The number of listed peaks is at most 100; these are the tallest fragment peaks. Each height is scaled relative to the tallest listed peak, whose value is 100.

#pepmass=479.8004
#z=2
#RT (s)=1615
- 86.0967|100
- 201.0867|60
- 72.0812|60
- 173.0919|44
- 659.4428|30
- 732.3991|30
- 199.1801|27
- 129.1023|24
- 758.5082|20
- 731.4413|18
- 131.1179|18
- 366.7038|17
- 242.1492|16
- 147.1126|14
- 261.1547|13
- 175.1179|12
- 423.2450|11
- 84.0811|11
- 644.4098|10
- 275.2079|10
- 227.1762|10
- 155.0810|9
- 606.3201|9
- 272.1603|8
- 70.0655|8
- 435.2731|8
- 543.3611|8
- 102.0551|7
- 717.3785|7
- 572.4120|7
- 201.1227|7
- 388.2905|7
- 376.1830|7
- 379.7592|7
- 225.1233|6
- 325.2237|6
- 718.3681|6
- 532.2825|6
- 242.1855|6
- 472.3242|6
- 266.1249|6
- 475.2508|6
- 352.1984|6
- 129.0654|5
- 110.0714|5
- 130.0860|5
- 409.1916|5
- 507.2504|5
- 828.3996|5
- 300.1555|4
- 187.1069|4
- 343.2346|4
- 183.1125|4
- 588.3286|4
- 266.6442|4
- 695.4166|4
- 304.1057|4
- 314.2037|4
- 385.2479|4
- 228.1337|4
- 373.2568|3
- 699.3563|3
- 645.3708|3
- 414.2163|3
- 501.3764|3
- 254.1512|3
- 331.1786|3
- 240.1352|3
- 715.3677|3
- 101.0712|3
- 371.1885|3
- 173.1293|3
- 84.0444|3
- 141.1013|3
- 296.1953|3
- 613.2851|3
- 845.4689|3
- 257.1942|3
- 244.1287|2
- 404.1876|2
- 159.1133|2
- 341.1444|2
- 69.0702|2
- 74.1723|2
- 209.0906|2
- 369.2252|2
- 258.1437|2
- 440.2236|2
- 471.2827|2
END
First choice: AEVSAILKK
Confidence: near certain
Next best: n/a
Mods: none | Molecular formula: C43H79N11O13 | Mass error: +0.4 ppm | Share of listed intensity explained: 57% | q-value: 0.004 | Measured neutral mass: 957.586 Da | Cleavage: one end was not made by the enzyme
What each peak is:
mz,ion
86.0967,immonium L/I
201.0867,b(2)
72.0812,immonium V
173.0919,a(2)
659.4428,y(6)
199.1801,internal-IL-CO
129.1023,y(1)-H2O
758.5082,y(7)
147.1126,y(1)
84.0811,immonium K-NH3
275.2079,y(2)
227.1762,internal-IL
272.1603,a(3)
435.2731,y(8)-H2O^2
102.0551,immonium E
572.4120,y(5)
388.2905,y(3)
379.7592,y(7)^2
242.1855,internal-LK
130.0860,y(1)-NH3
300.1555,b(3)
187.1069,internal-VS
501.3764,y(4)
240.1352,internal-VSA-H2O
84.0444,immonium E-H2O
257.1942,y(2)-H2O
159.1133,internal-VS-CO
258.1437,internal-VSA
471.2827,precursor-NH3^2

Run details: Species of origin: Maribacter sp. MAR_2009_72. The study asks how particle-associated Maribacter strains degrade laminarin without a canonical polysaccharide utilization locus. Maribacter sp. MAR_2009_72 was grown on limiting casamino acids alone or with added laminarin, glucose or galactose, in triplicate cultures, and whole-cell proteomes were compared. The sample: strain: MAR_2009_72 (DSM 29384); material: cells; medium: HaHa_100V with 0.3 g/L casamino acids; treatment: galactose; dose: 2 g/L; time: harvest at OD600 0.25. The digesting enzyme was trypsin. Fragmentation: HCD; instrument: Q Exactive HF.